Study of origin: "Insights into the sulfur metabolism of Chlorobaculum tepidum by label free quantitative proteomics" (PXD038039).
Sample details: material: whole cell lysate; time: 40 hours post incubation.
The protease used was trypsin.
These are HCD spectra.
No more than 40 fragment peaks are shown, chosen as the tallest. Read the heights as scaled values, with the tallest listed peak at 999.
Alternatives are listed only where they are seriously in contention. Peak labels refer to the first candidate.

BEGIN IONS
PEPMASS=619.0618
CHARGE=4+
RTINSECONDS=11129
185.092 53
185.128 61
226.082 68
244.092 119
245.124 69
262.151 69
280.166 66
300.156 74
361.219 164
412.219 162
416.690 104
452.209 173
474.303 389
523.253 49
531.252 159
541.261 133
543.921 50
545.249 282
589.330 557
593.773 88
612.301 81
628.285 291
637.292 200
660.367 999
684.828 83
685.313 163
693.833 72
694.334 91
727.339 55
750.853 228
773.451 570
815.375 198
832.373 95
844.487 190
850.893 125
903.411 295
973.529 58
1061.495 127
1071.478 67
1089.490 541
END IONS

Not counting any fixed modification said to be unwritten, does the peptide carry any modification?
No reportable modification.

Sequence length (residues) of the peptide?
Residues: 21.

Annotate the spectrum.
y2 +SR 262.151 | y3 +V 361.219 | y4 +L 474.303 | y5 +D 589.330 | y6 +A 660.367 | y7 +L 773.451 | y8 +A 844.487 | y9 +E 973.529 | b6 832.373 | b6 2+ 416.690 | b7 +A 903.411 | b7 2+ 452.209 | b8 +W 1089.490 | b8 2+ 545.249 | b9 2+ +P 593.773 | b10 2+ +S 637.292 | b11 2+ +L 693.833 | b12 2+ +N 750.853 | b13 2+ +E 815.375 | b13 3+ 543.921 | b14 2+ +A 850.893 | y2-NH3 245.124 | b8-H2O 1071.478 | b10-H2O 2+ 628.285 | b11-H2O 2+ 684.828 | a8 1061.495 | internal-PS 185.092 | internal-AL 185.128 | internal-NE-H2O 226.082 | internal-NE 244.092 | internal-LAD 300.156 | internal-PSLN 412.219 | internal-PSLNE 541.261 | internal-PSLNEA 612.301 | b11 2+ isotope 694.334

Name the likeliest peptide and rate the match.
ERDFHFAWPSLNEALADLVSR (confidence 99%)